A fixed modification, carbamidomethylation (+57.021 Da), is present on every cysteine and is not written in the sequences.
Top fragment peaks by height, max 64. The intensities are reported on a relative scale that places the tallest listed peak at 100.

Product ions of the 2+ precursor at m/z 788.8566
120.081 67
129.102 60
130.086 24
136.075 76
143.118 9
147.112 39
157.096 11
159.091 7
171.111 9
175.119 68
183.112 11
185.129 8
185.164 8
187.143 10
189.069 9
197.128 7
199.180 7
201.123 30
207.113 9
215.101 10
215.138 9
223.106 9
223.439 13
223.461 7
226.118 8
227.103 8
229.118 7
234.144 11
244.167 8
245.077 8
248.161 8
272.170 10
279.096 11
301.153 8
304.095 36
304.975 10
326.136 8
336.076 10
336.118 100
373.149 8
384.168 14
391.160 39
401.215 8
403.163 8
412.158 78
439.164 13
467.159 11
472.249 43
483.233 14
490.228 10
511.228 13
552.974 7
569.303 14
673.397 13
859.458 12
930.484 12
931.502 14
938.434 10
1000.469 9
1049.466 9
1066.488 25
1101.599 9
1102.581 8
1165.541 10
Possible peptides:
- (-17.03)-QYHVQFFGDAPER (almost certain)
Formula: C73H97N19O21
Calculated monoisotopic mass: 1575.7106 Da
Precursor error: -7.6 ppm
Share of listed intensity explained: 40%
Backbone bonds with an ion: 6 of 12
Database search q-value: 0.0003
Organism: Mus musculus
Residues whose order the peaks leave open: Q1-H3, F6-D9, P11-E12
What each peak is:
120.081 → imm F
136.075 → imm Y
175.119 → y1
384.168 → a3
391.160 → int FGDA
401.215 → y3
412.158 → b3
472.249 → y4
483.233 → a4
511.228 → b4
938.434 → y8
1049.466 → y9-NH3
1066.488 → y9
1165.541 → y10

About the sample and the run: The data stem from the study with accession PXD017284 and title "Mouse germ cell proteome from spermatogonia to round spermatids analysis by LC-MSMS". The material is from Mus musculus. Recorded for this sample: material: male germ cells; fraction: fraction 2. Protease for the digest: trypsin. Acquired on Q Exactive HF with HCD.